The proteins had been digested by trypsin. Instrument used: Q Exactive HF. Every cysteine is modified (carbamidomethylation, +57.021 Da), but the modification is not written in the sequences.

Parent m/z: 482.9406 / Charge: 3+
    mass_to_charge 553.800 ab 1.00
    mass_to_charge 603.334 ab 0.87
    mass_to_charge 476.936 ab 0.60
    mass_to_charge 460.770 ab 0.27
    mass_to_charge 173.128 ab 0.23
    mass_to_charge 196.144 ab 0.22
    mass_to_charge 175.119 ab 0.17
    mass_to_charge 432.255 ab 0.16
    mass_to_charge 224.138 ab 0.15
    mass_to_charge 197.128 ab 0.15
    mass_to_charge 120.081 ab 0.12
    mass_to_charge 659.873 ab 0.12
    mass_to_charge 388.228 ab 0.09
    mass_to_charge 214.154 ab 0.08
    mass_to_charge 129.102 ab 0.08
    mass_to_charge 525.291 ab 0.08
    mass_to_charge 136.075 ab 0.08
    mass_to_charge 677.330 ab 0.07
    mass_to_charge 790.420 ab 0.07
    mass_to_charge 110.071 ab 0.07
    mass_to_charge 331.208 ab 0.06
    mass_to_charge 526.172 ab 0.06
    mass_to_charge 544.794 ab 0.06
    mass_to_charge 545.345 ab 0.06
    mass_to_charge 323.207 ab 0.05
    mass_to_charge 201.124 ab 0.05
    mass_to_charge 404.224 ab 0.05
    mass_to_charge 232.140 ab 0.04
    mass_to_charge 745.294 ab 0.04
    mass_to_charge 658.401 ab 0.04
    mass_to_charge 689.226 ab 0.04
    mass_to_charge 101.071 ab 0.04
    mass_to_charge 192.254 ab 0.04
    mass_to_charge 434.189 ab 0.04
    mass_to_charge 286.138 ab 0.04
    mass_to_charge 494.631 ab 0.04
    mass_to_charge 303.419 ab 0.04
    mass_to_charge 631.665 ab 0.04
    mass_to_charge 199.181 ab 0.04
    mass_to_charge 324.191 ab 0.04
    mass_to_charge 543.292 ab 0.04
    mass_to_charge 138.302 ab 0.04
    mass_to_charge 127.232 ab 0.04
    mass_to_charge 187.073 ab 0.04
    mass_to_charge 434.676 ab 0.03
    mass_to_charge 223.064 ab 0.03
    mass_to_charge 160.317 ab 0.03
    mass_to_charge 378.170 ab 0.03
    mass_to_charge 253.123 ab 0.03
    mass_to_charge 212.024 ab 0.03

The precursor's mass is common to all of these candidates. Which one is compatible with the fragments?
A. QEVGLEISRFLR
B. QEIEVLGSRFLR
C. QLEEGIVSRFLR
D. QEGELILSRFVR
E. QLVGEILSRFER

The answer is E. The number of matched b and y ions is 3 for A, 2 for B, 3 for C, 2 for D and 7 for E.

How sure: almost certain, 99%
Fragment ions: y1 (175.119); y6^2+ (404.224); y7^2+ (460.770); y8^2+ (525.291); y9^2+ (553.800); y10^2+ (603.334); y11^2+ (659.873); y5-NH3 (677.330); y6-NH3 (790.420); y9-H2O^2+ (544.794); b2-H2O (224.138); b3-H2O (323.207); b3-NH3 (324.191); a1 (101.071); a2 (214.154); parent-H2O^3+ (476.936); internal-LS-CO (173.128); internal-GE (187.073); internal-LS (201.124); internal-VGE (286.138); immonium F (120.081)